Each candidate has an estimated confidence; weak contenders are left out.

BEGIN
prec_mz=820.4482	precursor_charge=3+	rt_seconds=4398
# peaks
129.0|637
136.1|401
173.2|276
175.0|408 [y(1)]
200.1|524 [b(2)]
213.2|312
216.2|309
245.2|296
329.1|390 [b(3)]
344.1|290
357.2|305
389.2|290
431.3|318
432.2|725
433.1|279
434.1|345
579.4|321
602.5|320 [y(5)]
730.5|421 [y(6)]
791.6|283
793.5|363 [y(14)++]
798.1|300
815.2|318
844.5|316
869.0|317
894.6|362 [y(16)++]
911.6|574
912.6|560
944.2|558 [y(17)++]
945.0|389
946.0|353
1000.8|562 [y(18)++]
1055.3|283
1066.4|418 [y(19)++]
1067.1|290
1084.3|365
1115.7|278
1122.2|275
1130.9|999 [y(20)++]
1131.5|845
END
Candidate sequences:
1) AQEMLVSDRSASIDILQSIVKR [90%]
Elemental formula: C104H183N31O35S | Matched intensity: 33% | Cleavages seen: 9 of 21 | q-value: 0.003

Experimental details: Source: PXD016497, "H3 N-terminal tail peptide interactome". The analysed material came from Xenopus laevis. Recorded for this sample: material: egg extract; extract: biotinylated H3.3 N-terminal tail peptide pull-down, streptavidin beads. The protease here was trypsin. MS2 spectra: HCD, acquired on Orbitrap Fusion. Fragment m/z values are accurate only to about 0.5.